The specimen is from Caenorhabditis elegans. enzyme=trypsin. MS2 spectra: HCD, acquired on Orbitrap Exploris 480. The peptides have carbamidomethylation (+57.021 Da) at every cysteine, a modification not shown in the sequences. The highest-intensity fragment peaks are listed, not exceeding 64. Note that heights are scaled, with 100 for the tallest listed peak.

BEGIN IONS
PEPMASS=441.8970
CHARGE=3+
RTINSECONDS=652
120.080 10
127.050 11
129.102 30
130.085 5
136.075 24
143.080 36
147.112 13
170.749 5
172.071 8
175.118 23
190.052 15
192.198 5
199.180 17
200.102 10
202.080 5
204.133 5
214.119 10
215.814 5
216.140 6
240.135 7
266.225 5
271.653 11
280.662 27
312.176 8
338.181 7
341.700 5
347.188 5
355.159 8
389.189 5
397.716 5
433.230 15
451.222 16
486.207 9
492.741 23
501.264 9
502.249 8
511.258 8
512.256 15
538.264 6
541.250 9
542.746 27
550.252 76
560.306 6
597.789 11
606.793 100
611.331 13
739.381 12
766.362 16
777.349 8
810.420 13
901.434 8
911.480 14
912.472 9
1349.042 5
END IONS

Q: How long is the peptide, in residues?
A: 13 residues long.

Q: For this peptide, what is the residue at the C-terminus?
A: Residue: arginine (R).

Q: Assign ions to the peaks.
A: b2 (143.080), y1 (175.118), y4 (512.256), y8 (911.480), y7 (810.420), y5 (611.331), y6 (739.381), b3 (214.119), y2 (312.176), y9-H2O 2+ (511.258)

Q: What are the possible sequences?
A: {"AAAAQTAQVAEHR": "99%"}